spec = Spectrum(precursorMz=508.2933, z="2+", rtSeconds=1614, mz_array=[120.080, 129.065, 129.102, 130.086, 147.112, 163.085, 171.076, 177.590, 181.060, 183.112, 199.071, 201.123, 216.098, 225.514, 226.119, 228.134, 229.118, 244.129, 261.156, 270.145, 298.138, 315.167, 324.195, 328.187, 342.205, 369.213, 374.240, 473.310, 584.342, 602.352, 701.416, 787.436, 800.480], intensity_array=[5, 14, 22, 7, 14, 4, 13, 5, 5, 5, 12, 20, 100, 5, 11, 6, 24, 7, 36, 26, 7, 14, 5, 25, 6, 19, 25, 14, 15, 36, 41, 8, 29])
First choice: TNVVEVLNK
Confidence: near certain
Close rivals: nothing close
Formula: C44H78N12O15 | Intensity explained: 78% | Bonds covered: 7 of 8 | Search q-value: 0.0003 | Measured neutral mass: 1014.572 Da
Peaks accounted for: y1-H2O+ at 129.10, y1-NH3+ at 130.09, y1+ at 147.11, b2-NH3+ at 199.07, VE-CO internal at 201.12, b2+ at 216.10, LN internal at 228.13, VE internal at 229.12, y2-NH3+ at 244.13, y2+ at 261.16, b3-NH3+ at 298.14, b3+ at 315.17, VVE internal at 328.19, y6-H2O++ at 342.21, y3+ at 374.24, y4+ at 473.31, y5-H2O+ at 584.34, y5+ at 602.35, y6+ at 701.42, y7+ at 800.48

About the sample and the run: The peptides come from proteins digested with trypsin. Acquisition: HCD on Q Exactive HF.